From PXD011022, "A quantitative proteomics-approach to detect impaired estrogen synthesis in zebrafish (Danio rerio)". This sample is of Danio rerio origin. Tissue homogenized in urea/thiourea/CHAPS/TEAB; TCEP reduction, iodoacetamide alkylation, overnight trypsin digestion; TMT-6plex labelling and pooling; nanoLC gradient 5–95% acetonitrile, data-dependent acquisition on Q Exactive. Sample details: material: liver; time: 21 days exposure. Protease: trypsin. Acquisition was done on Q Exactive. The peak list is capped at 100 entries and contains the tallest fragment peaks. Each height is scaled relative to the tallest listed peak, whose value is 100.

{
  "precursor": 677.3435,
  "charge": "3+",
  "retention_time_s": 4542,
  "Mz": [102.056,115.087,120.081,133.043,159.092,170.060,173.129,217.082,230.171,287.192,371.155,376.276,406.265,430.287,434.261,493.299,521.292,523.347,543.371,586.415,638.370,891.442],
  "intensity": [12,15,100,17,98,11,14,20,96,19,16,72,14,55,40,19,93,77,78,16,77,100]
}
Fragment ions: b7 = 891.442; imm F = 120.081; imm W = 159.092; intact tag = 230.171; b3 = 521.292; y3 = 638.370; y2 = 523.347; y1 = 376.276; b2 = 434.261; internal TD = 217.082; a3 = 493.299; b1 = 287.192; internal PGTD = 371.155; a2 = 406.265
Likeliest peptide: (tmt)-GFSPGTDWDTVDFK(tmt)
Posterior probability: 99%
Calculated monoisotopic mass: 2029.0199 Da; Precursor error: -5.5 ppm; Intensity explained: 79%; Backbone bonds with an ion: 7 of 13; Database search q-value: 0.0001; Source protein: Sulfite oxidase, mitochondrial isoform X1 (suox, A0AC58GR14); Observed mass: 2029.009 Da; Residues whose order the peaks leave open: P4-D7, W8-V11